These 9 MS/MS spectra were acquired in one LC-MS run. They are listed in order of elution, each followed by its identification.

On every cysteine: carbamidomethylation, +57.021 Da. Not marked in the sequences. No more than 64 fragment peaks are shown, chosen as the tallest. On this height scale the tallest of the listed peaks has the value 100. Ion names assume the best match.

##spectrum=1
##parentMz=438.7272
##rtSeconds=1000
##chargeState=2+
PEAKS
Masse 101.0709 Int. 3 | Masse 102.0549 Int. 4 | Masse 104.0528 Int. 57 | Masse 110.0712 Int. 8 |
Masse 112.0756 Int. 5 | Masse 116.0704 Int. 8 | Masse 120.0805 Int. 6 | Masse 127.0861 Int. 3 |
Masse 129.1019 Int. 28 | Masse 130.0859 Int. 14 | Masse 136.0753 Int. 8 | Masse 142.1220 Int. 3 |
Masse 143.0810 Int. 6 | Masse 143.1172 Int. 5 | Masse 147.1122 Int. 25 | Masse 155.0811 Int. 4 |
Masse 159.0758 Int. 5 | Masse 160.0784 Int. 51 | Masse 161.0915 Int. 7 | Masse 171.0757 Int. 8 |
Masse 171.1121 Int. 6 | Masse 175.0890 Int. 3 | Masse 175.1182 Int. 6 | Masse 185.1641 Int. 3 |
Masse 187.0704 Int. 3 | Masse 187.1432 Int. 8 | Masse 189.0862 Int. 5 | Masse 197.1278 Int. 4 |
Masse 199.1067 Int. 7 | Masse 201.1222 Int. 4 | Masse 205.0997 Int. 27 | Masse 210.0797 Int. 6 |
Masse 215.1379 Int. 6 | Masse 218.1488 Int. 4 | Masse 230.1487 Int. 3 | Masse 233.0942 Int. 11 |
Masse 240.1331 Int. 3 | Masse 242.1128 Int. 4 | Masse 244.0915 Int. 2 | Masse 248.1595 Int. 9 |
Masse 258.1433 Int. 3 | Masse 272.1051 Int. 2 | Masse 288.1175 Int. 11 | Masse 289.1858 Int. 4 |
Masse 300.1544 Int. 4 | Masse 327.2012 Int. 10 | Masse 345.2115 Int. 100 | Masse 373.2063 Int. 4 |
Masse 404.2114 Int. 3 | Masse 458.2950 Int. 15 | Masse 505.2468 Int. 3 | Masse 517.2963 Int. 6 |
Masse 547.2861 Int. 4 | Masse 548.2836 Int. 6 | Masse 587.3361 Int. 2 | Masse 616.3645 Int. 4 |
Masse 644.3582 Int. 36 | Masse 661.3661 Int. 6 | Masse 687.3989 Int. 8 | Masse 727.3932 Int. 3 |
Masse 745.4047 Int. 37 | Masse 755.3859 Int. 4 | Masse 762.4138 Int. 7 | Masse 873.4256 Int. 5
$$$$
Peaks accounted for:
147.1122  y(1) +K
248.1595  y(2) +T
345.2115  y(3) +P
458.2950  y(4) +I
587.3361  y(5) +E
644.3582  y(6) +G
745.4047  y(7) +T
373.2063  y(7)++
233.0942  b(2) +MT
129.1019  y(1)-H2O
130.0859  y(1)-NH3
230.1487  y(2)-H2O
327.2012  y(3)-H2O
727.3932  y(7)-H2O
272.1051  b(3)-H2O
205.0997  a(2)
159.0758  int TG
171.1121  int PT-CO
187.0704  int GE
199.1067  int PT
288.1175  int TGE
300.1544  int GEI
102.0549  imm(E)
104.0528  imm(M)
Proposed peptide: MTGEIPTK
Probability: 0.99
Also possible: none found
Bond coverage: 7 of 7
Protein match: Citrate synthase (LOC116294454, A0A6P8HZ75)
Neutral mass: 875.440 Da
Cleavage: one end was not made by the enzyme
Residues whose order the peaks leave open: none

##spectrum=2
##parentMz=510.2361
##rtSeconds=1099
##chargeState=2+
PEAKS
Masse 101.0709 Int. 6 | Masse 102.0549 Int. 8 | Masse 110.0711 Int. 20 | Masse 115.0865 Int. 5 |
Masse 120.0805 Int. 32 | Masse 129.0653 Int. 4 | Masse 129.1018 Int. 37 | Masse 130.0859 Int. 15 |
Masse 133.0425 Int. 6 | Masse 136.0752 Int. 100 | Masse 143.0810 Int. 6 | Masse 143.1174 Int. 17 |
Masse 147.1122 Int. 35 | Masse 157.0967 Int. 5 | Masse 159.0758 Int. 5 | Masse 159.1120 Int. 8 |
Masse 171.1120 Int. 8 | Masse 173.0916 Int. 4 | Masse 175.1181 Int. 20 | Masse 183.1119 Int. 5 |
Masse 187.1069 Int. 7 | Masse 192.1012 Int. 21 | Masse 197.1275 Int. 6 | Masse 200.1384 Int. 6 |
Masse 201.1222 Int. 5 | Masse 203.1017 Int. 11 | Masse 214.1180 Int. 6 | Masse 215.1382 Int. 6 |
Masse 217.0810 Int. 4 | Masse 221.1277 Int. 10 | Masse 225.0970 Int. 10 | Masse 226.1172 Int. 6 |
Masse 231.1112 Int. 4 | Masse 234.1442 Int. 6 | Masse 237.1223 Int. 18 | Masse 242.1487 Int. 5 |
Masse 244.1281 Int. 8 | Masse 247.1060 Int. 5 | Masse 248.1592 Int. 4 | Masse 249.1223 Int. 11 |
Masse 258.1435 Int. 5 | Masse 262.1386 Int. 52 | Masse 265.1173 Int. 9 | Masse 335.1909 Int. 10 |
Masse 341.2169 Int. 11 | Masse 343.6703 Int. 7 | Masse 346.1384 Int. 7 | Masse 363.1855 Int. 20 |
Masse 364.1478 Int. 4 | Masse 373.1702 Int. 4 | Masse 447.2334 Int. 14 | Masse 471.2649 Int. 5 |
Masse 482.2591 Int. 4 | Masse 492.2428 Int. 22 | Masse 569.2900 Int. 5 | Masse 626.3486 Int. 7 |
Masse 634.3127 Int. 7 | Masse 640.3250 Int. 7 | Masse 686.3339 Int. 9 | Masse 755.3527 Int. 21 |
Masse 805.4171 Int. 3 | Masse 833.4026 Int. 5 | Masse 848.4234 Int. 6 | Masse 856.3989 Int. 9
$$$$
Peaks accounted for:
147.1122  y(1) +K
234.1442  y(2) +S
335.1909  y(3) +T
482.2591  y(4) +F
569.2900  y(5) +S
640.3250  y(6) +A
755.3527  y(7) +D
856.3989  y(8) +T
265.1173  b(2) +YT
129.1018  y(1)-H2O
130.0859  y(1)-NH3
247.1060  b(2)-H2O
237.1223  a(2)
120.0805  imm(F)
136.0752  imm(Y)
Proposed peptide: YTDASFTSK
Probability: 0.99
Also possible: none found
Bond coverage: 8 of 8
Protein match: Hephaestin-like protein isoform X1 (LOC116308768, A0A6P8J5W3)
Neutral mass: 1018.458 Da
Cleavage: one end was not made by the enzyme
Residues whose order the peaks leave open: none

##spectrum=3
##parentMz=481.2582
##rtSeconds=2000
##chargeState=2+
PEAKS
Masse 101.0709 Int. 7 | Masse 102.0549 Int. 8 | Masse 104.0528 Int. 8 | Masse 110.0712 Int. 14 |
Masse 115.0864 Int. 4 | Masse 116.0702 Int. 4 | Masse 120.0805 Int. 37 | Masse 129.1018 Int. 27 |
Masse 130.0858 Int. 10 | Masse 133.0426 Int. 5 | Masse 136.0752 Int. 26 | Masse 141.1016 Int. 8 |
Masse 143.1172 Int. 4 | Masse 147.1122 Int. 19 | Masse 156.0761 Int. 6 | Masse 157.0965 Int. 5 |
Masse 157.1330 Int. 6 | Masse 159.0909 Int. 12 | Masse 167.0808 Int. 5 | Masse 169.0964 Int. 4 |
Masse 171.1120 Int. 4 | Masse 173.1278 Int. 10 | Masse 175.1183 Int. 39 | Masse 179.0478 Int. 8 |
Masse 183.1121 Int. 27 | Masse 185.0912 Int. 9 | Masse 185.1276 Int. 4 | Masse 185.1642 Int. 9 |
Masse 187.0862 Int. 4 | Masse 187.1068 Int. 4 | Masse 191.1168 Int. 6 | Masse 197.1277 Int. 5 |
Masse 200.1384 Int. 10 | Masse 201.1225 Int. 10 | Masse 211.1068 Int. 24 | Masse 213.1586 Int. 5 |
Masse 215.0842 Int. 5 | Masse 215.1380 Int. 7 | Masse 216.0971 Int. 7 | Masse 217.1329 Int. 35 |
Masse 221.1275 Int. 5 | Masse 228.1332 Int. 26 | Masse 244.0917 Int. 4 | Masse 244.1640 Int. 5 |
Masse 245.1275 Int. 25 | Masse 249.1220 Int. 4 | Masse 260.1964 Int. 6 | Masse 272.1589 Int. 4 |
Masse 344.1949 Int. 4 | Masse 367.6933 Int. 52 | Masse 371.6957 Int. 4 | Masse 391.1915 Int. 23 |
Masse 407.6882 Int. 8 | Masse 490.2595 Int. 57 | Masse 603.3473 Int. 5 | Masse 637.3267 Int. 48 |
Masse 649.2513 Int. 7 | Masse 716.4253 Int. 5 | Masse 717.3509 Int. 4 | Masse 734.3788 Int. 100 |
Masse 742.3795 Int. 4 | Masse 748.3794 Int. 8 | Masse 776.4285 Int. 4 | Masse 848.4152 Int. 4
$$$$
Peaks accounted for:
175.1183  y(1) +R
391.1915  y(3) +TD
490.2595  y(4) +V
637.3267  y(5) +F
734.3788  y(6) +P
367.6933  y(6)++
848.4152  y(7) +N
228.1332  b(2) +LN
717.3509  y(6)-NH3
211.1068  b(2)-NH3
200.1384  a(2)
173.1278  int VT-CO
183.1121  int VT-H2O
201.1225  int VT
217.1329  int PF-CO
245.1275  int PF
344.1949  int PFV
120.0805  imm(F)
Proposed peptide: LNPFVTDR
Probability: 0.99
Also possible: none found
Bond coverage: 6 of 7
Protein match: Myb-like protein X (LOC116293919, A0A6P8HNM3)
Neutral mass: 960.502 Da
Cleavage: one end was not made by the enzyme
Residues whose order the peaks leave open: T6-D7

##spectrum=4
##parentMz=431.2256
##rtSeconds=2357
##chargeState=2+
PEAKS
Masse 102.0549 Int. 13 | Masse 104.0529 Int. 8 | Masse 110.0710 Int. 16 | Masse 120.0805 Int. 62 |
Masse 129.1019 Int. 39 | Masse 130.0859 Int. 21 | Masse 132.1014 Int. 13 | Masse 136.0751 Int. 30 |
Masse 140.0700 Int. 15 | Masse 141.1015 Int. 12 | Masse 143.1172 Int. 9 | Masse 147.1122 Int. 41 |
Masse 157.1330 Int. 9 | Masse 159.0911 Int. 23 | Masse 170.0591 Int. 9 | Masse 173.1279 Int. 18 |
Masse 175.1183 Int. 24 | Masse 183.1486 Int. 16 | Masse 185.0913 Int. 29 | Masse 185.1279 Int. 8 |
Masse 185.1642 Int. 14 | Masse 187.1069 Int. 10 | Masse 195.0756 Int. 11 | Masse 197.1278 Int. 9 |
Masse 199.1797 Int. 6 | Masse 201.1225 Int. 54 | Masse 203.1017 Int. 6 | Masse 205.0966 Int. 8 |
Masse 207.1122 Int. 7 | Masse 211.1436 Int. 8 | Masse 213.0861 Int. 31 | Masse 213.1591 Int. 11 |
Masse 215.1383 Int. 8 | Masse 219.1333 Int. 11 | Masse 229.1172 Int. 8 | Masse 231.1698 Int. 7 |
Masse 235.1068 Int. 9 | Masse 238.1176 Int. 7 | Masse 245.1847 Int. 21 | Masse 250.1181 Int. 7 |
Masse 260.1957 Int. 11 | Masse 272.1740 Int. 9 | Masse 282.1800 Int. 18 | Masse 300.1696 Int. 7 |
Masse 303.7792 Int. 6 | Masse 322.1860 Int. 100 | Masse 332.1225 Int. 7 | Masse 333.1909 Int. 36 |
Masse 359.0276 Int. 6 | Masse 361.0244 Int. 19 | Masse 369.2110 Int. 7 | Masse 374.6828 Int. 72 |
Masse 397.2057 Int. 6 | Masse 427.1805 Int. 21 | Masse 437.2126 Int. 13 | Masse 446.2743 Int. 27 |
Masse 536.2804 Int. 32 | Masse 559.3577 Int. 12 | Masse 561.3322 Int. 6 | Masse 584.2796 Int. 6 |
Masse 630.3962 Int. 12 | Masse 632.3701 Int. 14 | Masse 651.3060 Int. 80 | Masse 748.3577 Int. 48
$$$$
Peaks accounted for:
175.1183  y(1) +R
322.1860  y(2) +F
437.2126  y(3) +D
536.2804  y(4) +V
651.3060  y(5) +D
748.3577  y(6) +P
374.6828  y(6)++
211.1436  b(2) +LP
183.1486  a(2)
427.1805  int PDVD
120.0805  imm(F)
Proposed peptide: LPDVDFR
Probability: 0.99
Also possible: none found
Bond coverage: 6 of 6
Neutral mass: 860.437 Da
Cleavage: one end was not made by the enzyme
Residues whose order the peaks leave open: none

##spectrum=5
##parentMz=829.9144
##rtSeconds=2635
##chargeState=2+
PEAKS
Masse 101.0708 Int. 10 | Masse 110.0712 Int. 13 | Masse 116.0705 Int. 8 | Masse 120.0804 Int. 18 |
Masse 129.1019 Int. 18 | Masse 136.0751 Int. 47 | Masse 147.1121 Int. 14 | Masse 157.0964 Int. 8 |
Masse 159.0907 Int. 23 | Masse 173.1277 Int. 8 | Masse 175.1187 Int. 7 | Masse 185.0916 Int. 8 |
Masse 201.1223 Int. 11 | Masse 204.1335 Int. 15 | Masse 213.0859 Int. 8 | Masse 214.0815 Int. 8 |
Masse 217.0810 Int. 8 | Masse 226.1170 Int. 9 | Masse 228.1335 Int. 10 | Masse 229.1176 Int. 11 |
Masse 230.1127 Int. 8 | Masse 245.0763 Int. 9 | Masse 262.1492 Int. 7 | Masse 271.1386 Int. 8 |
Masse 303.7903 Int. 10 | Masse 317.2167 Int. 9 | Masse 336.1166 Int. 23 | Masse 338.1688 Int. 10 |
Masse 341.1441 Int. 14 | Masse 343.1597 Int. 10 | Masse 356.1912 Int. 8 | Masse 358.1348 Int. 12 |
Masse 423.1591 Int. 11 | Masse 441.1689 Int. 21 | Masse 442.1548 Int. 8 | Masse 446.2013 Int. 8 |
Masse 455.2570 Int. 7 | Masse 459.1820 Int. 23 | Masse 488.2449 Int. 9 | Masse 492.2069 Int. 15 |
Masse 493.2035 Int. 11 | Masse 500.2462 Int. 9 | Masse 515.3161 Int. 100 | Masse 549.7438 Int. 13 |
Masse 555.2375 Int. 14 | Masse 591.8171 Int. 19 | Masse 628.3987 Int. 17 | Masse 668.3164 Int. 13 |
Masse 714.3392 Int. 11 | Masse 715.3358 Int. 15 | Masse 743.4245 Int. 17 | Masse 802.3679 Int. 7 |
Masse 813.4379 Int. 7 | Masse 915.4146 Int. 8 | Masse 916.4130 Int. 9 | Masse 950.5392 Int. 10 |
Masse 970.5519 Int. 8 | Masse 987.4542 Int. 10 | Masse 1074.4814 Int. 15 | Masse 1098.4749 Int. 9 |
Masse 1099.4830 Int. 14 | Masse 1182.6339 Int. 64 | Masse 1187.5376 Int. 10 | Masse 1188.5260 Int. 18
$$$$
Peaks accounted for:
147.1121  y(1) +K
204.1335  y(2) +G
317.2167  y(3) +L
515.3161  y(5) +PT
628.3987  y(6) +I
743.4245  y(7) +D
970.5519  y(9) +QV
1182.6339  y(11) +PD
591.8171  y(11)++
129.1019  y(1)-H2O
214.0815  b(3)-H2O
358.1348  b(5)-H2O
459.1820  b(6)-H2O
341.1441  int PDQ
343.1597  int DQV
555.2375  int PDQVD
101.0708  imm(Q)
Proposed peptide: GSSSGTPDQVDIPTLGK
Probability: 0.99
Also possible: none found
Bond coverage: 8 of 16
Protein match: Probable quinone oxidoreductase (LOC116297740, A0A6P8HZU0)
Neutral mass: 1657.814 Da
Cleavage: one end was not made by the enzyme
Residues whose order the peaks leave open: G1-T6, P7-D8, Q9-V10, P13-T14

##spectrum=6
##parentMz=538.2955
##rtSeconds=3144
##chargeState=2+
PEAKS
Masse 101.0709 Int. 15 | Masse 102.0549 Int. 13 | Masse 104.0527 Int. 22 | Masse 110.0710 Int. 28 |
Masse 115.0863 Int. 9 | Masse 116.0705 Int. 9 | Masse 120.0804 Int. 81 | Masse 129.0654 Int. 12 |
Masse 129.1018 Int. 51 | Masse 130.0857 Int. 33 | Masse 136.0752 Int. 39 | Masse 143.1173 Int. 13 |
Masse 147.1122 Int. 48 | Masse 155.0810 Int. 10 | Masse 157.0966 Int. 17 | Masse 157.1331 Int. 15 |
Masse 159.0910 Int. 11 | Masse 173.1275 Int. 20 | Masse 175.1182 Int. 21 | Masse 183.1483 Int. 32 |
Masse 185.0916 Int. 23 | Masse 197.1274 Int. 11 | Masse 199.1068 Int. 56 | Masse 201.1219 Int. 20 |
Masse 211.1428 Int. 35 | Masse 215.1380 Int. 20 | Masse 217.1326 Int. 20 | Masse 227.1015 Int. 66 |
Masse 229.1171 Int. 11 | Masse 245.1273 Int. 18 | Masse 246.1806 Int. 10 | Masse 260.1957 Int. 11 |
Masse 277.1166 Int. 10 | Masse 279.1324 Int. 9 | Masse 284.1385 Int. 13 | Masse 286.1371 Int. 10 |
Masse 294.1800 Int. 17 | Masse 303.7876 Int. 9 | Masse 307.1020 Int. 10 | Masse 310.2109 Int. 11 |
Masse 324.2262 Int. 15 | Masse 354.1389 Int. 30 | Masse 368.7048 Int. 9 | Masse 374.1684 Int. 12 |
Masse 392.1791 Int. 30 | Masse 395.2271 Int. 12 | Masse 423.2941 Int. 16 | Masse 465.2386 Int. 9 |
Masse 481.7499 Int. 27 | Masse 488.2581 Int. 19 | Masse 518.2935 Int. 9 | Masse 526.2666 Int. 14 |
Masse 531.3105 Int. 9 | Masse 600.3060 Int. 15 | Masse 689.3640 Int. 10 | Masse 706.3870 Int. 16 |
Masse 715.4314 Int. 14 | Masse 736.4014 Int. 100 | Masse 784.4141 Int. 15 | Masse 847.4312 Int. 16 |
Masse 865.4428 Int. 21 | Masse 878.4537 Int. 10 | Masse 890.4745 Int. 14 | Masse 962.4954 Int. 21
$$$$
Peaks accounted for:
147.1122  y(1) +K
294.1800  y(2) +F
395.2271  y(3) +T
526.2666  y(4) +M
736.4014  y(6) +PL
368.7048  y(6)++
865.4428  y(7) +E
962.4954  y(8) +P
481.7499  y(8)++
211.1428  b(2) +LP
129.1018  y(1)-H2O
130.0857  y(1)-NH3
847.4312  y(7)-H2O
183.1483  a(2)
102.0549  imm(E)
104.0527  imm(M)
120.0804  imm(F)
Proposed peptide: LPEPLMTFK
Probability: 0.99
Also possible: none found
Bond coverage: 7 of 8
Protein match: Rho GTPase-activating protein 44-like (LOC116295056, A0A6P8I170)
Neutral mass: 1074.576 Da
Cleavage: one end was not made by the enzyme
Residues whose order the peaks leave open: P4-L5

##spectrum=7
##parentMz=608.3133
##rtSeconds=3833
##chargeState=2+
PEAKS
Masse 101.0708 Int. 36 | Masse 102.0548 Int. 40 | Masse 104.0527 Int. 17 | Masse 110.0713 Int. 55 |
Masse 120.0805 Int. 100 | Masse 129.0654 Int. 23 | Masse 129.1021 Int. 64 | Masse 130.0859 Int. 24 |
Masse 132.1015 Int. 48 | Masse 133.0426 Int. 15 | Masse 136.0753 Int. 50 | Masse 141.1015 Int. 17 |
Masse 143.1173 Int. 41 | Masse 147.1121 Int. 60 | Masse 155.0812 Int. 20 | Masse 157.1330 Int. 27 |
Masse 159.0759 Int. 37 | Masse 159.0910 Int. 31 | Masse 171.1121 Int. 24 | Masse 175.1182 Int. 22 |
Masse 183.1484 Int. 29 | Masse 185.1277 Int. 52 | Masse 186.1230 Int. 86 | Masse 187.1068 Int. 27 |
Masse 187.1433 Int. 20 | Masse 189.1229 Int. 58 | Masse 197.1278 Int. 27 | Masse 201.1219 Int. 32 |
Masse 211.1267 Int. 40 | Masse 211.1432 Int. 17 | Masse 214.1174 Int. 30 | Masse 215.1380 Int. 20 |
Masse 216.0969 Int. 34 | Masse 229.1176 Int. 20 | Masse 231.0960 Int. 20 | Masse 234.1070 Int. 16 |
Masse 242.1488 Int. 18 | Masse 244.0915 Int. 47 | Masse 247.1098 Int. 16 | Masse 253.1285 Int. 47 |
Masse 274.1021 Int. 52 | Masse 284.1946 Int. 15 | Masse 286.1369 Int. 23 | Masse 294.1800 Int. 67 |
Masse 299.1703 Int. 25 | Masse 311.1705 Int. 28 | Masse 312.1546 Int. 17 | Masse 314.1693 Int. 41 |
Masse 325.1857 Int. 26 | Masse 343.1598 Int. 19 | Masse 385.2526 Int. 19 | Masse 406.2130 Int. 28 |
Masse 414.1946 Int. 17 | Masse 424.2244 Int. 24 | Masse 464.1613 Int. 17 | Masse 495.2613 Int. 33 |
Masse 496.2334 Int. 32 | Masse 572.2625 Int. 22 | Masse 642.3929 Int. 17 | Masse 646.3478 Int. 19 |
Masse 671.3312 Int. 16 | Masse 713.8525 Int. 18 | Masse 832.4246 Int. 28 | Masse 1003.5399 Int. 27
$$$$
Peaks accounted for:
132.1015  y(1) +L
189.1229  y(2) +G
159.0759  b(2) +SA
274.1021  b(3) +D
572.2625  b(7)
671.3312  b(8) +V
171.1121  y(2)-H2O
242.1488  y(3)-H2O
299.1703  y(4)-H2O
414.1946  y(5)-H2O
Proposed peptide: SADVAGAVIDGAGL
Probability: 0.90
Also possible: none found
Bond coverage: 6 of 13
Neutral mass: 1214.612 Da
Cleavage: one end was not made by the enzyme
Residues whose order the peaks leave open: S1-A2, V4-A7, I9-A12

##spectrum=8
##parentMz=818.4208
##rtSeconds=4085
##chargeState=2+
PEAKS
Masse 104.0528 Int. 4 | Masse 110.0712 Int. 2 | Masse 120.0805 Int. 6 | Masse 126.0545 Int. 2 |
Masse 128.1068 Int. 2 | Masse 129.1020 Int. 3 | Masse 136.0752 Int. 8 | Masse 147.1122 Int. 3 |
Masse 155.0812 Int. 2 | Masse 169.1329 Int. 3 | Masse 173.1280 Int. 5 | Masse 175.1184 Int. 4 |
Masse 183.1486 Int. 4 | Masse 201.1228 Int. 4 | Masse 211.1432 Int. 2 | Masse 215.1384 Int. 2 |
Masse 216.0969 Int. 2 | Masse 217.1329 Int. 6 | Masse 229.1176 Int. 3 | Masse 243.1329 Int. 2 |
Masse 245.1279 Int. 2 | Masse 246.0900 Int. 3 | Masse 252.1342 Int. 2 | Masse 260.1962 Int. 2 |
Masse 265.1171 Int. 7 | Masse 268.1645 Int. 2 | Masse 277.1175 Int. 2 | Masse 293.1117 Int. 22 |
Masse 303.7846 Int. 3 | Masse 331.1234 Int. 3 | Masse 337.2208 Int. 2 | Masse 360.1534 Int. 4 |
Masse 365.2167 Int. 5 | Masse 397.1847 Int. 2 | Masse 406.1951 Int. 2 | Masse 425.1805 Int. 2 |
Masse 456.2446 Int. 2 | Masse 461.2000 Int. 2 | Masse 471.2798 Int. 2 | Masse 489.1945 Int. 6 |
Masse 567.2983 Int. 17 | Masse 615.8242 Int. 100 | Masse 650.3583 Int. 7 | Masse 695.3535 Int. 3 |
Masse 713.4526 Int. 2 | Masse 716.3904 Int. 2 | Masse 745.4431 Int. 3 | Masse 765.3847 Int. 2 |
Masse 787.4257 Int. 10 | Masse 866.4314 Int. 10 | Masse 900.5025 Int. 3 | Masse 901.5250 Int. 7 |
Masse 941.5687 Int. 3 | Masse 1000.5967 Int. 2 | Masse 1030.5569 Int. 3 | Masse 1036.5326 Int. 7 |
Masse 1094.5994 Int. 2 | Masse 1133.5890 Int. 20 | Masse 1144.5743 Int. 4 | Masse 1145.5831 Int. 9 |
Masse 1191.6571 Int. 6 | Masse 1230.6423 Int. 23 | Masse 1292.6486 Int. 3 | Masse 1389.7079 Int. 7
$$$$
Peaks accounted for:
175.1184  y(1) +R
650.3583  y(5)
765.3847  y(6) +D
866.4314  y(7) +T
1036.5326  y(9) +GI
1133.5890  y(10) +P
567.2983  y(10)++
1230.6423  y(11) +P
615.8242  y(11)++
293.1117  b(2) +YE
406.1951  b(3) +I
265.1171  a(2)
155.0812  int PG
173.1280  int SL-CO
183.1486  int IP-CO
201.1228  int SL
211.1432  int IP
215.1384  int IT
243.1329  int EI
252.1342  int PPG
268.1645  int PGI
365.2167  int IPPG
120.0805  imm(F)
136.0752  imm(Y)
Proposed peptide: YEIPPGITDSLFQR
Probability: 0.99
Also possible: none found
Bond coverage: 8 of 13
Protein match: Counting factor 60-like (LOC116299823, A0A6P8I8L1)
Neutral mass: 1634.827 Da
Cleavage: one end was not made by the enzyme
Residues whose order the peaks leave open: Y1-E2, G6-I7, S10-Q13

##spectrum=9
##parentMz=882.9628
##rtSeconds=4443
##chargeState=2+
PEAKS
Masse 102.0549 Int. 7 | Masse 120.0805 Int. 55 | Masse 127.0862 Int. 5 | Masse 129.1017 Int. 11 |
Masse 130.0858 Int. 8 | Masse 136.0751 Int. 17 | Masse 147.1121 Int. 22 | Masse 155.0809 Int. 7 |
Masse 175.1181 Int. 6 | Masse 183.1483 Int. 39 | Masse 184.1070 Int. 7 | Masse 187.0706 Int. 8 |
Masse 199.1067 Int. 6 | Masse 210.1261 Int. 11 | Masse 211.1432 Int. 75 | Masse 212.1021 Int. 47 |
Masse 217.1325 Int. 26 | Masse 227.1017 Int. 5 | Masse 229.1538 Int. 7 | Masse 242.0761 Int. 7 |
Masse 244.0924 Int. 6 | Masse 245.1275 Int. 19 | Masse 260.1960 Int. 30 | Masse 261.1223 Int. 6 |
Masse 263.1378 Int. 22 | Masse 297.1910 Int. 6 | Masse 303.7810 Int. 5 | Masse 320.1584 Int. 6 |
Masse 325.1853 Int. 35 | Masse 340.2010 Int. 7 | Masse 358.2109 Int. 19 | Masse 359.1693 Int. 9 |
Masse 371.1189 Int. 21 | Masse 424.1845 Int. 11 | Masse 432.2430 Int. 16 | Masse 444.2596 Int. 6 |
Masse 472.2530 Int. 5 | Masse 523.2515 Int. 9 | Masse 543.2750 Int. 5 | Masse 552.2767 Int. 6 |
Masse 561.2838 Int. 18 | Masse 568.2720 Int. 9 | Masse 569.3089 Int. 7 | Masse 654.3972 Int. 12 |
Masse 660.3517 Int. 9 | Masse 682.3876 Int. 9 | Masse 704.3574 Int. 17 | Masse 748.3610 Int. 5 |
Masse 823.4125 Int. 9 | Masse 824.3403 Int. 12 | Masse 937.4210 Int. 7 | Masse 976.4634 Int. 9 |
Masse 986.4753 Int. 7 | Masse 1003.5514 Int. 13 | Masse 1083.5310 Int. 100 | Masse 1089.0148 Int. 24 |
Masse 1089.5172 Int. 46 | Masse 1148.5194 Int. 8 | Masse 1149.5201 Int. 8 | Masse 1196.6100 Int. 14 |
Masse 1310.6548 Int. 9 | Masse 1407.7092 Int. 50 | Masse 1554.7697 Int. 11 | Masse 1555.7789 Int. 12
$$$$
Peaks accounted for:
147.1121  y(1) +K
260.1960  y(2) +L
432.2430  y(4) +GD
561.2838  y(5) +E
660.3517  y(6) +V
823.4125  y(7) +Y
986.4753  y(8) +Y
1083.5310  y(9) +P
1196.6100  y(10) +L
1310.6548  y(11) +N
1407.7092  y(12) +P
704.3574  y(12)++
1554.7697  y(13) +F
211.1432  b(2) +LP
358.2109  b(3) +F
569.3089  b(5) +PN
682.3876  b(6) +L
129.1017  y(1)-H2O
130.0858  y(1)-NH3
543.2750  y(5)-H2O
340.2010  b(3)-H2O
552.2767  b(5)-NH3
183.1483  a(2)
654.3972  a(6)
184.1070  int PN-CO
187.0706  int EG
212.1021  int PN
217.1325  int PF-CO
245.1275  int PF
261.1223  int PY
263.1378  int YV
325.1853  int PNL
359.1693  int FPN
424.1845  int PYY
472.2530  int FPNL
523.2515  int PYYV
748.3610  int PNLPYY
102.0549  imm(E)
120.0805  imm(F)
136.0751  imm(Y)
1555.7789  y(13) 13C
Proposed peptide: LPFPNLPYYVEGDLK
Probability: 0.99
Also possible: none found
Bond coverage: 12 of 14
Protein match: glutathione transferase (LOC116306842, A0A6P8IZ88)
Neutral mass: 1763.911 Da
Cleavage: one end was not made by the enzyme
Residues whose order the peaks leave open: L1-P2, G12-D13

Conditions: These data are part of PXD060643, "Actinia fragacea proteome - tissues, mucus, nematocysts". The specimen is from Actinia fragacea. Digestion enzyme: trypsin. Which instrument and fragmentation? Q Exactive HF and HCD.